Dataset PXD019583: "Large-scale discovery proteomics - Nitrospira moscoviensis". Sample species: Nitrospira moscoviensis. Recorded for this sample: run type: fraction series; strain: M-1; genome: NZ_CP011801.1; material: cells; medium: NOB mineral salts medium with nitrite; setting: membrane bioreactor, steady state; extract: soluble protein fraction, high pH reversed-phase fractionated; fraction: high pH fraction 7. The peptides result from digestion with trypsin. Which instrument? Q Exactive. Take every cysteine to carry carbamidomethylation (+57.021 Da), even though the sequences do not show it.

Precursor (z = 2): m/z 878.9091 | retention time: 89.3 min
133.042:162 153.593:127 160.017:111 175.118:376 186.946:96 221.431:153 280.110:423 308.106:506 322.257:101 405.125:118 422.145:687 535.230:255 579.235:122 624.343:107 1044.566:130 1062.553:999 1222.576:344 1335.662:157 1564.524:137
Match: CFNLCPSFNTLLDR (0.90)
Elemental formula: C76H117N21O23S2
Calculated mass: 1755.8073 Da
From protein: Putative Fe-S oxidoreductase (NITMOv2_4340, A0A0K2GIF4)
Position in protein: 32-45
Taxon: Nitrospira moscoviensis
Neutral mass: 1755.804 Da
Matched peaks: a1 (133.042), y1 (175.118), a2 (280.110), b2 (308.106), b3-17 (405.125), b3 (422.145), b4 (535.230), y9 (1062.553), y10 (1222.576), y11 (1335.662)